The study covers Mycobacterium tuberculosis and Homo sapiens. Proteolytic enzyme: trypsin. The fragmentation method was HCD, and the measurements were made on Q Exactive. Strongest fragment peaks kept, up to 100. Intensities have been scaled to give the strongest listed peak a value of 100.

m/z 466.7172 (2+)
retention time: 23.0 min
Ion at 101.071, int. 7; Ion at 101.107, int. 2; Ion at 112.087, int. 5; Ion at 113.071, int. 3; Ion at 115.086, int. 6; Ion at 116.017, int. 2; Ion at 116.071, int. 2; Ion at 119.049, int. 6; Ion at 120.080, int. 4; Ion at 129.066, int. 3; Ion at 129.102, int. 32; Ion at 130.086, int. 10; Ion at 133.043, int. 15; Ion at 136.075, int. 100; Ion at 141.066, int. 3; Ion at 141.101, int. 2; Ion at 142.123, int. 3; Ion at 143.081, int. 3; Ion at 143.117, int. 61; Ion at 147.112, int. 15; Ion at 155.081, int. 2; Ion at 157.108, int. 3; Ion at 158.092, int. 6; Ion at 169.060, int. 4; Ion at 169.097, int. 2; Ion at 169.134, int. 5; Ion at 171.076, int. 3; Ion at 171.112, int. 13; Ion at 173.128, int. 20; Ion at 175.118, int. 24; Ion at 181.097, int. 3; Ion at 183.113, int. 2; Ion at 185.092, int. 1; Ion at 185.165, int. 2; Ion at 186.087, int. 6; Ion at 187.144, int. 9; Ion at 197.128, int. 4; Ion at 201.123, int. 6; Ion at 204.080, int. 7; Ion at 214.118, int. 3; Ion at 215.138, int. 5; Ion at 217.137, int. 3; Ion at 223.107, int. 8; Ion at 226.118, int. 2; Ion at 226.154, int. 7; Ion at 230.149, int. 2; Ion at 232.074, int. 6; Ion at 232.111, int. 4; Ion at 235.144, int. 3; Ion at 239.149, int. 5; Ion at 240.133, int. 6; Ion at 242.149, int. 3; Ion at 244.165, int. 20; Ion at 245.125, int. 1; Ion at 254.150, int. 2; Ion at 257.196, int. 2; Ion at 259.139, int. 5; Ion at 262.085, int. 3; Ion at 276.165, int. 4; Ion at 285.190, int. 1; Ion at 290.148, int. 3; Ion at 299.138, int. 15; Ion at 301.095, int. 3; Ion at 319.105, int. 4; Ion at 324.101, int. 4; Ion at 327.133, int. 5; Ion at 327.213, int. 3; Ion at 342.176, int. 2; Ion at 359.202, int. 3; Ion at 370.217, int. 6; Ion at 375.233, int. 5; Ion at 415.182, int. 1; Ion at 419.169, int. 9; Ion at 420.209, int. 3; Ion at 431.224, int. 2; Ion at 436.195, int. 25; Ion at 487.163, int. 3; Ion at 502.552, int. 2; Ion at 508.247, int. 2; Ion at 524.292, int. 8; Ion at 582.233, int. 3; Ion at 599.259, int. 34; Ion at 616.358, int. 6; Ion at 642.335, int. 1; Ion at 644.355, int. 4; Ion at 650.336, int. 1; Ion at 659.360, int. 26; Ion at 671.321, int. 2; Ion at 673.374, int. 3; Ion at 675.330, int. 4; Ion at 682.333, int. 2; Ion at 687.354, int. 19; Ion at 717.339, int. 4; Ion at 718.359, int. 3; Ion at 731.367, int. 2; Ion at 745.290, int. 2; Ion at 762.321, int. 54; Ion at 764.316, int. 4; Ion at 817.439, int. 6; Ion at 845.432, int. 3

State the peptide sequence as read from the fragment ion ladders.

The precursor at m/z 466.7172 with charge 2+ has a neutral mass of 931.420 Da.

Reading from the C-terminal end, the y series starts at water plus a proton (19.018):
y1 175.118: +156.100 = R
y2 276.165: +101.047 = T
y3 436.195: +160.030 = C(+57.02)
y4 599.259: +163.064 = Y
y5 762.321: +163.062 = Y
Subtract the last y ion from the whole peptide (MH+): 170.11 = a gap that fits A + V, or G + L/I (order open)

Partial sequence: <gap 170.11>YYC(cam)TR.

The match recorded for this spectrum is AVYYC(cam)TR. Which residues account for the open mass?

AV weighs 170.106, for the gap of 170.11.
Whole peptide: calculated 931.422 Da, measured 931.420.

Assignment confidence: 99%
Peak assignments:
- 112.087: immonium R-NH3
- 133.043: immonium C(cam)
- 136.075: immonium Y
- 143.117: a2
- 157.108: y1-H2O
- 158.092: y1-NH3
- 171.112: b2
- 175.118: y1
- 259.139: y2-NH3
- 262.085: int. C(cam)T
- 276.165: y2
- 299.138: int. YY-CO
- 324.101: int. YC(cam)
- 327.133: int. YY
- 419.169: y3-NH3
- 436.195: y3
- 487.163: int. YYC(cam)
- 582.233: y4-NH3
- 599.259: y4
- 745.290: y5-NH3
- 762.321: y5